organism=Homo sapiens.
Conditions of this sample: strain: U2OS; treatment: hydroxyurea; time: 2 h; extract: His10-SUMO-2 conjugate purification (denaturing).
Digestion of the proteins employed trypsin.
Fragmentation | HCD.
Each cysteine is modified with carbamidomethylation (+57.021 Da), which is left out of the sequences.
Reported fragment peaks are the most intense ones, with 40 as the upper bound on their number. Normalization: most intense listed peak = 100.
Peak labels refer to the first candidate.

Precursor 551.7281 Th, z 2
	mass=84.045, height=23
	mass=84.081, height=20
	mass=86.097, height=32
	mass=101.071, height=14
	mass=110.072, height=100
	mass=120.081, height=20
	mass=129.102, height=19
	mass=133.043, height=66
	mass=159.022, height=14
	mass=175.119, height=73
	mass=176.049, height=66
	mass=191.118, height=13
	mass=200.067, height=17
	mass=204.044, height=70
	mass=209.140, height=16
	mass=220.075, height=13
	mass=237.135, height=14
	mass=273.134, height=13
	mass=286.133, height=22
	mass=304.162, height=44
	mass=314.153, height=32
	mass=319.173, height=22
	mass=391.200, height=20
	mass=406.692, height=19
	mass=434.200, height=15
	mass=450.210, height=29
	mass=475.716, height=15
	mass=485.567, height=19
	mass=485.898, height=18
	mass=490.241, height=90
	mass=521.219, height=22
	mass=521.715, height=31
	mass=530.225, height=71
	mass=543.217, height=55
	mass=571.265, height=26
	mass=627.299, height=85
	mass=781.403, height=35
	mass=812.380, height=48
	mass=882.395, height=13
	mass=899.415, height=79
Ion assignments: 175.119: y1, 304.162: y2, 490.241: y3, 627.299: y4, 314.153: y4 2+, 812.380: y6, 406.692: y6 2+, 899.415: y7, 450.210: y7 2+, 204.044: b1, 176.049: a1, 543.217: parent-NH3 2+, 84.045: immonium E-H2O, 101.071: immonium Q, 110.072: immonium H, 133.043: immonium C(cam)
First choice: [Carbamyl]-CSGQHWER
Posterior probability: 99%
Mods: carbamylation on the N-terminus | Elemental formula: C44H63N17O15S | Calculated monoisotopic mass: 1101.4410 Da | Cleavages seen: 6 of 7 | Protein: Stromal cell-derived factor 2-like protein 1 (SDF2L1, Q9HCN8) | Residues: 149-156 | Taxon: Homo sapiens | Measured neutral mass: 1101.442 Da